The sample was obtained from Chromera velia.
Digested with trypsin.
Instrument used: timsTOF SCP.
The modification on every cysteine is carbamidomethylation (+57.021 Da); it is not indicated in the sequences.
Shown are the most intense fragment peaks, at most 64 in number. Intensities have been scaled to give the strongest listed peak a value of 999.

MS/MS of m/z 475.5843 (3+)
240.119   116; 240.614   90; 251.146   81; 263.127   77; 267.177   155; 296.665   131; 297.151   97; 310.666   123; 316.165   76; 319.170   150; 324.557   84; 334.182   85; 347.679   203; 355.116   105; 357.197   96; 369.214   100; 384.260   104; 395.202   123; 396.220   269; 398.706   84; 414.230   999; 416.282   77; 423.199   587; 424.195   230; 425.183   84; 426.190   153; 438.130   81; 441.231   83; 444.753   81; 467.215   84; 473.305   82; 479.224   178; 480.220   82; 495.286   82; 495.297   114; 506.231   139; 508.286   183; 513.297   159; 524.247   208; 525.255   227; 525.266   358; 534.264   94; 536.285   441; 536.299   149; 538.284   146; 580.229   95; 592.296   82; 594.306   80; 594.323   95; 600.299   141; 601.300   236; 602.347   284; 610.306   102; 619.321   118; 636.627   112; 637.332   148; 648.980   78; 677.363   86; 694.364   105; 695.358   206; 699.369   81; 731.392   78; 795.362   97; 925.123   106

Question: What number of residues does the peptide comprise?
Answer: It has 14 residues.

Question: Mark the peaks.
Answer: 416.28 y4 | 473.31 y5 +G | 602.35 y6 +E | 731.39 y7 +E | 423.20 b4 | 536.29 b5 +I | 637.33 b6 +T | 319.17 b6++ | 694.36 b7 +G | 347.68 b7++ | 357.20 y7-H2O++ | 619.32 b6-H2O | 610.31 b12-NH3++ | 395.20 a4 | 508.29 a5 | 384.26 internal GKVV

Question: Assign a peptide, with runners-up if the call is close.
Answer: GLHDITGEEGKVVA (prob. 0.99)

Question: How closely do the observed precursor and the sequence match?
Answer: Calculated m/z 475.5842 implies an error of +0.3 ppm.

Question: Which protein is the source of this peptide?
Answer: ribulose-bisphosphate carboxylase (rbcL, D9J1X1), residues 537 to 550.

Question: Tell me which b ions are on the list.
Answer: b4, b5, b6 and b7.